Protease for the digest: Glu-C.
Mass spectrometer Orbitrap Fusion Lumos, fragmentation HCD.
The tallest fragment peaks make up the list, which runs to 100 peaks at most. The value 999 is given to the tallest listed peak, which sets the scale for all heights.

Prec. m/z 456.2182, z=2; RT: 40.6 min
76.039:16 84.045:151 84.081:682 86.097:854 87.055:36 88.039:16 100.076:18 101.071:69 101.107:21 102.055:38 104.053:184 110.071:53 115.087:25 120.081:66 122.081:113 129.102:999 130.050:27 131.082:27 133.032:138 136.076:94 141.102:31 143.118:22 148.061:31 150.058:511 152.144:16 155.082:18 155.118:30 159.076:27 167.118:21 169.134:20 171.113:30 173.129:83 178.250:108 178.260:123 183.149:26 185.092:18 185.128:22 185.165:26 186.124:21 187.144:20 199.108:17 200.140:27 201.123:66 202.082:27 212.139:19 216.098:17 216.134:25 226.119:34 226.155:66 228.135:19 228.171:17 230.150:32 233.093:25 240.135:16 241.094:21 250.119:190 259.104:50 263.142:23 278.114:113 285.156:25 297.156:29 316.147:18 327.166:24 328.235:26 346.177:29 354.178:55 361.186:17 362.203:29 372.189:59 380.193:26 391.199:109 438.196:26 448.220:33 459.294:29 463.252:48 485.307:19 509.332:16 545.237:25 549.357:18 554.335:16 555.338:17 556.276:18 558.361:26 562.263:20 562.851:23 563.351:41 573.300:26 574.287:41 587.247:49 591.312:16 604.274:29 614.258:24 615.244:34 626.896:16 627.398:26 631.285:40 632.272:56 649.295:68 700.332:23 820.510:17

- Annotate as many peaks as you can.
  y1 +M at 150.058, y2 +L at 263.142, b2 +NY at 278.114, b3 +L at 391.199, b4 +G at 448.220, b5 +N at 562.263, b6 +S at 649.295, b5-NH3 at 545.237, b6-H2O at 631.285, b6-NH3 at 632.272, a1 at 87.055, a2 at 250.119, internal GNS-H2O at 241.094, internal GNS at 259.104, internal LGN at 285.156, internal LGNS at 372.189, imm. L/I at 86.097, imm. M at 104.053, imm. Y at 136.076

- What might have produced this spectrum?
  NYLGNSLM
Assignment confidence: 0.99

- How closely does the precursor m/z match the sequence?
  The calculated m/z comes out at 456.2182, for an error of 0.0 ppm.